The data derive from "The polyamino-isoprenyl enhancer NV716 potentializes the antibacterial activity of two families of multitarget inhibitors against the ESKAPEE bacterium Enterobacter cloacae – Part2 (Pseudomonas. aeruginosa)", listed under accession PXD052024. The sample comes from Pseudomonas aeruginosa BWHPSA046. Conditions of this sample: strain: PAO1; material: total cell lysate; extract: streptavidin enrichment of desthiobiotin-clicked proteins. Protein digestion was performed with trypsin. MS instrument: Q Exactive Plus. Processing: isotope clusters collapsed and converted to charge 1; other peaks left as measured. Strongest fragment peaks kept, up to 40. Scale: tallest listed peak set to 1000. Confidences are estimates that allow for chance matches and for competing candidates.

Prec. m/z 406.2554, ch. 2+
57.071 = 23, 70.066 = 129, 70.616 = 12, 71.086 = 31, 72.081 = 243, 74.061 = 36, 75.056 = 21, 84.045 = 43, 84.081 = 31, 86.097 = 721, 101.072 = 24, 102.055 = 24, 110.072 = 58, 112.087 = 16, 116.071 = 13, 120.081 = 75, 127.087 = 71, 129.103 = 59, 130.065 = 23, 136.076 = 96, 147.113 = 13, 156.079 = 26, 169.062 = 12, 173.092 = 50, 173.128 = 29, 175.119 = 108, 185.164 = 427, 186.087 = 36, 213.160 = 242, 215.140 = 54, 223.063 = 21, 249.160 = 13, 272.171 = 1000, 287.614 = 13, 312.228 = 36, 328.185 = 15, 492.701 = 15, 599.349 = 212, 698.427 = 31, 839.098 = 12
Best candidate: IVVIDPR (85%)
Modified residues: none | Calculated mass: 810.4963 Da | Precursor mass error: -0.1 ppm | Share of listed intensity explained: 76% | Precursor neutral mass: 810.496 Da
Interpreted peaks:
  175.119 y1
  272.171 y2
  599.349 y5
  213.160 b2
  312.228 b3
  185.164 a2
  328.185 int. VID
  70.066 Imm-P
  72.081 Imm-V
  86.097 Imm-L/I
  112.087 Imm-R-NH3